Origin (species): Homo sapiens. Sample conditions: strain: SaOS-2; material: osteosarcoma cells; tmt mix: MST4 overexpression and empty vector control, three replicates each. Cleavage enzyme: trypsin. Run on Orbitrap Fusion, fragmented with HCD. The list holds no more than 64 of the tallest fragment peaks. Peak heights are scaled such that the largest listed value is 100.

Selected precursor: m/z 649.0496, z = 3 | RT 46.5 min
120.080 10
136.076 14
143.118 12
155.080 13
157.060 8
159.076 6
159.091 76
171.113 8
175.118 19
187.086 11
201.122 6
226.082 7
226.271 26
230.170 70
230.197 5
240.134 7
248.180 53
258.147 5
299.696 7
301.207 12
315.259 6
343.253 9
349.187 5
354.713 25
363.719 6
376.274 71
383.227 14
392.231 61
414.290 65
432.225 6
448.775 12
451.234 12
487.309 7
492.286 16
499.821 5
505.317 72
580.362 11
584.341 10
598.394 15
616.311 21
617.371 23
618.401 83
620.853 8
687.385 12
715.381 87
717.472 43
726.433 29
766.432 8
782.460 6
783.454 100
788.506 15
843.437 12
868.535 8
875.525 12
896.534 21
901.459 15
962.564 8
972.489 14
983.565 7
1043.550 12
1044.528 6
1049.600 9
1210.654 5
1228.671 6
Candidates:
- (tmt)-ALPSQGLSSSAVLEK(tmt) (99%)
Elemental formula: C80[13C]8H151N19[15N]2O27; Precursor error: -1.4 ppm; Matched intensity: 49%; Cleavages seen: 11 of 14; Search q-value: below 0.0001; Protein's organism: Homo sapiens; Neutral mass: 1944.127 Da
Labelled peaks: 143.118 is internal GL-28, 159.076 is internal SA, 171.113 is internal GL, 201.122 is internal LS, 230.170 is whole tag, 301.207 is b1, 376.274 is y1, 414.290 is b2, 487.309 is y2-18, 505.317 is y2, 580.362 is b4-18, 618.401 is y3, 717.472 is y4, 726.433 is b5, 766.432 is y13^2, 783.454 is b6, 788.506 is y5, 896.534 is b7, 962.564 is y7, 983.565 is b8, 1049.600 is y8, 1210.654 is b11-18, 1228.671 is b11